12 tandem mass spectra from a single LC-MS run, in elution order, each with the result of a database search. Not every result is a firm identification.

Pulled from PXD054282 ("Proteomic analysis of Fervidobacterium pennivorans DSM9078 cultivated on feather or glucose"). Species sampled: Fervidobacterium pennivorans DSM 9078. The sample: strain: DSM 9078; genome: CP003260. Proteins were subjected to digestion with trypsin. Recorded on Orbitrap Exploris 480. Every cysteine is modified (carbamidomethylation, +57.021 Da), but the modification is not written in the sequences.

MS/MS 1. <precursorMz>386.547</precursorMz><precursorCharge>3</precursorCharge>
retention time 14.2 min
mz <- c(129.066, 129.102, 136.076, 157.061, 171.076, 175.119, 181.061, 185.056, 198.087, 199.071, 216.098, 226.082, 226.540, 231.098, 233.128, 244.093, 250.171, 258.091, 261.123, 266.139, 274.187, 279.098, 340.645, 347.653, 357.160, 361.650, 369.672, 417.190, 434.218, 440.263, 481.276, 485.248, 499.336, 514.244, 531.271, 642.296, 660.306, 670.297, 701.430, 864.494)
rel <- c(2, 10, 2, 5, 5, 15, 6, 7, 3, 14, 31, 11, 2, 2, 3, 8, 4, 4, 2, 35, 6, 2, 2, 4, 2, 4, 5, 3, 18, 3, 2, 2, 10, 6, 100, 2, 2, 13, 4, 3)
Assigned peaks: -
Assignment: no peptide assigned
Precursor neutral mass: 1156.619 Da

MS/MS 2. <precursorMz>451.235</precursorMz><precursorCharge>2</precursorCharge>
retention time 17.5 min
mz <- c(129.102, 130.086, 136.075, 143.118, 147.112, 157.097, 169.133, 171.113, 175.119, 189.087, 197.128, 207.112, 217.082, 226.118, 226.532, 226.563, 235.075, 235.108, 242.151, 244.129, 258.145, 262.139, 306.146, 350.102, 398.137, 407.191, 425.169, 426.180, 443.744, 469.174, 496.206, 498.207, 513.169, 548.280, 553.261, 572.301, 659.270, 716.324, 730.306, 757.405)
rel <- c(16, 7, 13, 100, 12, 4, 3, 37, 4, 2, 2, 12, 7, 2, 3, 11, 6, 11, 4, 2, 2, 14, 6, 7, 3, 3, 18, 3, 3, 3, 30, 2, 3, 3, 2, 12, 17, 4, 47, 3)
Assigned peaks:
147.112,y1 +K
572.301,y5
217.082,b2 +TD
129.102,y1-H2O
130.086,y1-NH3
258.145,y2-NH3
189.087,a2
Assignment: TDIPAEQK
Confidence: probable
Elemental formula: C38H64N10O15; Monoisotopic mass: 900.4553 Da; Organism: Fervidobacterium pennivorans; Precursor neutral mass: 900.455 Da; Residues the ladder does not order: T1-D2, P4-Q7

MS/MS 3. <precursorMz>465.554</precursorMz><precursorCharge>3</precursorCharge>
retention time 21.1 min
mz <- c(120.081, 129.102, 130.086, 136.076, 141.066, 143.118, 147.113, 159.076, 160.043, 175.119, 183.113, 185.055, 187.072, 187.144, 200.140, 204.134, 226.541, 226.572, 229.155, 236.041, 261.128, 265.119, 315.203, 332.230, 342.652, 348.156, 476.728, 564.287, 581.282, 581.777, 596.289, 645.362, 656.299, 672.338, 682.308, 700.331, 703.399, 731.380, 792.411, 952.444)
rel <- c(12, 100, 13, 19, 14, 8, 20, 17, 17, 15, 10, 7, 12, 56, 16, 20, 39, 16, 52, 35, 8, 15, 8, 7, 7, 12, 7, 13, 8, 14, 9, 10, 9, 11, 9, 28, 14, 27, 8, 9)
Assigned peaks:
147.113,y1 +K
204.134,y2 +G
332.230,y3 +K
703.399,y6 +EEL
187.072,b2 +AD
129.102,y1-H2O
130.086,y1-NH3
315.203,y3-NH3
596.289,y10-NH3++
159.076,a2
Assignment: ADQM(+15.99)TEEELKGK
Confidence: probable
Elemental formula: C56H95N15O24S; Monoisotopic mass: 1393.6395 Da; Organism: Fervidobacterium pennivorans; Precursor neutral mass: 1393.640 Da; Residues the ladder does not order: A1-D2, Q3-E6, E7-L9

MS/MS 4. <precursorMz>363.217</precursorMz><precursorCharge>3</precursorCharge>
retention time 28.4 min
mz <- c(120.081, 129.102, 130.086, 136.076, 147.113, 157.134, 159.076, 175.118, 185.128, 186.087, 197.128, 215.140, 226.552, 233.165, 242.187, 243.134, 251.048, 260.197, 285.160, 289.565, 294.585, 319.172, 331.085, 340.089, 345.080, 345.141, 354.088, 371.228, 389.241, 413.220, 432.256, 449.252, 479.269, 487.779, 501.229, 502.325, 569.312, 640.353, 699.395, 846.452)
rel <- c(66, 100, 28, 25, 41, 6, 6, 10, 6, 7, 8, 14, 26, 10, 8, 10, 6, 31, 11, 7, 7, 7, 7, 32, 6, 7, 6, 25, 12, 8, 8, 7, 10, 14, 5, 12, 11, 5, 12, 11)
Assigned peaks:
147.113,y1 +K
260.197,y2 +L
389.241,y3 +E
502.325,y4 +L
846.452,y7 +TNE
487.779,y8++ +K
242.187,b2 +IK
699.395,b6
129.102,y1-H2O
130.086,y1-NH3
371.228,y3-H2O
479.269,y8-NH3++
345.141,int(TNE)
Assignment: IKTNELELK
Confidence: secure
Elemental formula: C48H86N12O16; Monoisotopic mass: 1086.6285 Da; Organism: Fervidobacterium pennivorans; Precursor neutral mass: 1086.629 Da; Residues the ladder does not order: T3-E5
Probably mixed in: FLANAHIGSR (3+), giving y1 175.118, y3 319.172, y4 432.256, y5 569.312, y6 640.353

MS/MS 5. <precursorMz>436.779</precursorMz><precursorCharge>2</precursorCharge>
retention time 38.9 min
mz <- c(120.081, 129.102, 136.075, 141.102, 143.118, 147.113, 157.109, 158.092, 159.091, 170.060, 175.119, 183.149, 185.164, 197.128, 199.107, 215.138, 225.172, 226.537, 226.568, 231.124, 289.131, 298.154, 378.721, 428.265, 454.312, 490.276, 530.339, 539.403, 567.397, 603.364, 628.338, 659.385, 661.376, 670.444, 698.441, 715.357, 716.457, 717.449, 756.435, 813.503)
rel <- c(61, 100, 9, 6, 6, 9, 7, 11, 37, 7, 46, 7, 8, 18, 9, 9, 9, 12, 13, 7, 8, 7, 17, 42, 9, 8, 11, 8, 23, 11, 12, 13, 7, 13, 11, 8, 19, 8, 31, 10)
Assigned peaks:
175.119,y1 +R
490.276,y4 +ALM
603.364,y5 +I
716.457,y6 +L
454.312,b4
567.397,b5 +L
698.441,b6 +M
157.109,y1-H2O
158.092,y1-NH3
289.131,y2-NH3
539.403,a5
670.444,a6
428.265,prec-NH3++
Assignment: RLIALMR
Confidence: secure
Elemental formula: C38H73N13O8S; Monoisotopic mass: 871.5426 Da; Organism: Fervidobacterium pennivorans; Precursor neutral mass: 871.543 Da; Residues the ladder does not order: none

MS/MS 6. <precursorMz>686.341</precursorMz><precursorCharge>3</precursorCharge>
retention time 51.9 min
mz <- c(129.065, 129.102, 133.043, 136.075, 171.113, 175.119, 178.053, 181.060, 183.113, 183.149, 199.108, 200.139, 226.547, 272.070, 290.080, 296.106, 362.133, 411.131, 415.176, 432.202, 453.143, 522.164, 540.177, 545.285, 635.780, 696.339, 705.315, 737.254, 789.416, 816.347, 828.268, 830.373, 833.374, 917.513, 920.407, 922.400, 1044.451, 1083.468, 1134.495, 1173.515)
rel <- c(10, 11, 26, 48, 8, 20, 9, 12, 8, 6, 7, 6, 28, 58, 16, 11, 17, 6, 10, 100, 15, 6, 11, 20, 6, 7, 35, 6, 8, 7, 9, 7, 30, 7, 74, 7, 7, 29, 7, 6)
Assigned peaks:
1134.495,y9
129.102,y1-H2O
200.139,a2
136.075,imm. Y
Assignment: QVDIKEPLSTSYQEEYK
Confidence: uncertain
Precursor neutral mass: 2056.001 Da

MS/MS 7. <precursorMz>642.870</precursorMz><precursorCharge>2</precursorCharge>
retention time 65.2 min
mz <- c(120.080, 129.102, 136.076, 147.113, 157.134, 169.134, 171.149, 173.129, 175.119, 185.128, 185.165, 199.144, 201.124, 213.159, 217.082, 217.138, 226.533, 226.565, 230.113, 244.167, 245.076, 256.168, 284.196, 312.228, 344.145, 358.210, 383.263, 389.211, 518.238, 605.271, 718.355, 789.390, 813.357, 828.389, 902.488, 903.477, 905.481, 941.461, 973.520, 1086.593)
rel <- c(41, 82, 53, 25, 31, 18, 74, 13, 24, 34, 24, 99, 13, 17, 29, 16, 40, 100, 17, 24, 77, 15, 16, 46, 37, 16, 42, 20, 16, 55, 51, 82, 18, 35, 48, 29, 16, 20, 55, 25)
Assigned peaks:
147.113,y1 +K
244.167,y2 +P
358.210,y3 +N
518.238,y4 +C
605.271,y5 +S
718.355,y6 +L
789.390,y7 +A
902.488,y8 +I
973.520,y9 +A
1086.593,y10 +I
199.144,b2 +VV
312.228,b3 +I
383.263,b4 +A
129.102,y1-H2O
171.149,a2
157.134,int(IA-CO)
173.129,int(LS-CO)
185.128,int(IA)
185.165,int(VI-CO)
201.124,int(LS)
213.159,int(VI)
256.168,int(AIA)
284.196,int(VIA)
Assignment: VVIAIALSCNPK
Confidence: secure
Elemental formula: C57H101N15O16S; Monoisotopic mass: 1283.7271 Da; Organism: Fervidobacterium pennivorans; Precursor neutral mass: 1283.725 Da; Residues the ladder does not order: none

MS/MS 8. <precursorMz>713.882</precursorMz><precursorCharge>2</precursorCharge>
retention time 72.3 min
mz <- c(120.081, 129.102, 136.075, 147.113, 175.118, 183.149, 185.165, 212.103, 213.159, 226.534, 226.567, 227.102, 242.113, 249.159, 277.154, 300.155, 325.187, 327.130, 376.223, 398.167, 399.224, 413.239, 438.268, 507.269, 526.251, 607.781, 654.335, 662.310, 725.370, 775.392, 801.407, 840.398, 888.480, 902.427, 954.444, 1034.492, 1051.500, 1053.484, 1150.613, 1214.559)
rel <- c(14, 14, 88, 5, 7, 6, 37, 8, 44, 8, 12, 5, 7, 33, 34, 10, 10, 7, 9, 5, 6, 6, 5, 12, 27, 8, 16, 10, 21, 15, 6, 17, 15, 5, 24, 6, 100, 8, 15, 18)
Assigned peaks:
147.113,y1 +K
662.310,y6
775.392,y7 +L
888.480,y8 +L
1150.613,y10 +VY
277.154,b2 +YL
376.223,b3 +V
129.102,y1-H2O
249.159,a2
136.075,imm. Y
Assignment: YLVYLLNNTGEK
Confidence: secure
Elemental formula: C66H103N15O20; Monoisotopic mass: 1425.7504 Da; Organism: Fervidobacterium pennivorans; Precursor neutral mass: 1425.749 Da; Residues the ladder does not order: Y1-L2, N7-E11
Probably mixed in: VLYPNDAFFQGR (2+), giving y1 175.118, b2 213.159, y4 507.269, y5 654.335, y6 725.370, y7 840.398, y8 954.444, y9 1051.500, y10 1214.559

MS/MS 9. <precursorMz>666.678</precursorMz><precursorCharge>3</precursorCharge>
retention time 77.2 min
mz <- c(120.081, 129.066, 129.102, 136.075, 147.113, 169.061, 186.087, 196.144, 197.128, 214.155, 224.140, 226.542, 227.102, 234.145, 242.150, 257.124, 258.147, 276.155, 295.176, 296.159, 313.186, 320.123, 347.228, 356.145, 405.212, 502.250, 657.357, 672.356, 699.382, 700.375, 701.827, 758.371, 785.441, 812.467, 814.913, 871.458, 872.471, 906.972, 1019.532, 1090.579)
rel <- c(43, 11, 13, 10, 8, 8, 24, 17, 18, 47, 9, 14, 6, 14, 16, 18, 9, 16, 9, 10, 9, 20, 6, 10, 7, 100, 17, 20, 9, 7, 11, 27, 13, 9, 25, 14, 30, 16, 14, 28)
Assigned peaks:
701.827,y11++
758.371,y12++ +I
814.913,y13++ +I
871.458,y14++ +L
906.972,y15++ +A
186.087,b2 +GQ
257.124,b3 +A
169.061,b2-NH3
120.081,imm. F
136.075,imm. Y
Assignment: GQALIISQFTLYGDCRR
Confidence: probable
Elemental formula: C87H140N26O26S; Monoisotopic mass: 1997.0153 Da; Organism: Fervidobacterium pennivorans; Precursor neutral mass: 1997.012 Da; Residues the ladder does not order: G1-Q2, S7-R17
Probably mixed in: QIAFSLGIPEEK (2+), giving y1 147.113, b2 242.150, y2 276.155, b3 313.186, y4 502.250, y6 672.356, y7 785.441, y8 872.471, y9 1019.532, y10 1090.579

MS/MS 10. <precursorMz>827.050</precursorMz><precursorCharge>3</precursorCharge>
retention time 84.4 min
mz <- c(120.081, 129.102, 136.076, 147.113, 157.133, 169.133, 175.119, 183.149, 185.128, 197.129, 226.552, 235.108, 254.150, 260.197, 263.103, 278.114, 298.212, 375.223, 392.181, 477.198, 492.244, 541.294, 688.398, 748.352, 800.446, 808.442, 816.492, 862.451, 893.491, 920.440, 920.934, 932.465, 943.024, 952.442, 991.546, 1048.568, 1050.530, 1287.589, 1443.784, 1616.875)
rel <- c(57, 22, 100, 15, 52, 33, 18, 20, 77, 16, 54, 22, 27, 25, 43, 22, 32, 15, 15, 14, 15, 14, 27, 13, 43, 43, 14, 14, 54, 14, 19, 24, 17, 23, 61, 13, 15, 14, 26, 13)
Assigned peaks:
175.119,y1 +R
1050.530,y8
952.442,y15++
263.103,b2 +FD
477.198,b4 +VD
920.440,y15-CH4SO++
235.108,a2
120.081,imm. F
136.076,imm. Y
920.934,y15-CH4SO++ iso1
Assignment: FDVDVYDGEEFLTKEQM(+15.99)LER
Confidence: probable
Elemental formula: C109H163N25O39S; Monoisotopic mass: 2478.1261 Da; Organism: Fervidobacterium pennivorans; Precursor neutral mass: 2478.128 Da; Residues the ladder does not order: F1-D2, V3-D4, Y6-L12, T13-E19

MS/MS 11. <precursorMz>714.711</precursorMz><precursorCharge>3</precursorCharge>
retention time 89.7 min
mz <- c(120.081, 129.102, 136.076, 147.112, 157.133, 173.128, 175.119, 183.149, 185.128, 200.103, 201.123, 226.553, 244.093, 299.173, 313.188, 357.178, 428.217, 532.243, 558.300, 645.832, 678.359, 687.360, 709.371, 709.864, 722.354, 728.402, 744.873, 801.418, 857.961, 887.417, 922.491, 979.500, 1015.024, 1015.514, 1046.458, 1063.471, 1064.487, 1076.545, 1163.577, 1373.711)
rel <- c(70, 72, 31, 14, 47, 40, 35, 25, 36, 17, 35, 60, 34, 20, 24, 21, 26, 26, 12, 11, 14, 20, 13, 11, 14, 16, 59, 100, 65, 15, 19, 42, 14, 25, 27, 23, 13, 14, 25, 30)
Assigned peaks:
175.119,y1 +R
722.354,y5
1063.471,y8 +PED
532.243,y8++
709.371,y11++ +QLL
744.873,y12++ +A
801.418,y13++ +L
857.961,y14++ +I
922.491,y15++ +E
979.500,y16++ +N
1015.024,y17++ +A
185.128,b2 +LA
299.173,b3 +N
428.217,b4 +E
1046.458,y8-NH3
157.133,a2
200.103,int(AQ)
244.093,int(NE)
313.188,int(LAQ)
357.178,int(NEI)
120.081,imm. F
Assignment: LANEILAQLLPEDEFRDR
Confidence: uncertain
Other candidates: LANEIIAQLLPEDEFRDR [uncertain]
Precursor neutral mass: 2141.111 Da

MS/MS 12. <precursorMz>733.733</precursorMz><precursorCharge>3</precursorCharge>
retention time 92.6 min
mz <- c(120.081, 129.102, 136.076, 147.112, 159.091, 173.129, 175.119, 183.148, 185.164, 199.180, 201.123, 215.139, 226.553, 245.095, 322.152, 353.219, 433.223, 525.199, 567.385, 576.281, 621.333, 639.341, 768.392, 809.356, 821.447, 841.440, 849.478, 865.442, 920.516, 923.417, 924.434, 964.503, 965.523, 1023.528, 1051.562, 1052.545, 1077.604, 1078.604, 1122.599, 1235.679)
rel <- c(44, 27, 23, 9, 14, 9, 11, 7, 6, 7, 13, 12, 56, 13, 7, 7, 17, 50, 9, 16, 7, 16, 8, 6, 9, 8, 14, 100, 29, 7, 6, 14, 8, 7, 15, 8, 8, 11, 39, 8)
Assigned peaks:
175.119,y1 +R
639.341,y5
768.392,y6 +E
865.442,y7 +P
433.223,y7++
964.503,y8 +V
1077.604,y9 +I
849.478,b8
920.516,b9 +A
1051.562,b10 +M
1122.599,b11 +A
1235.679,b12 +I
621.333,y5-H2O
129.102,a2
173.129,int(TV-CO)
201.123,int(TV)
136.076,imm. Y
Assignment: VGTDHLLLAMAIVPETTVYR
Confidence: probable
Elemental formula: C99H163N25O29S; Monoisotopic mass: 2198.1769 Da; Organism: Fervidobacterium pennivorans; Precursor neutral mass: 2198.177 Da; Residues the ladder does not order: V1-L8, T16-Y19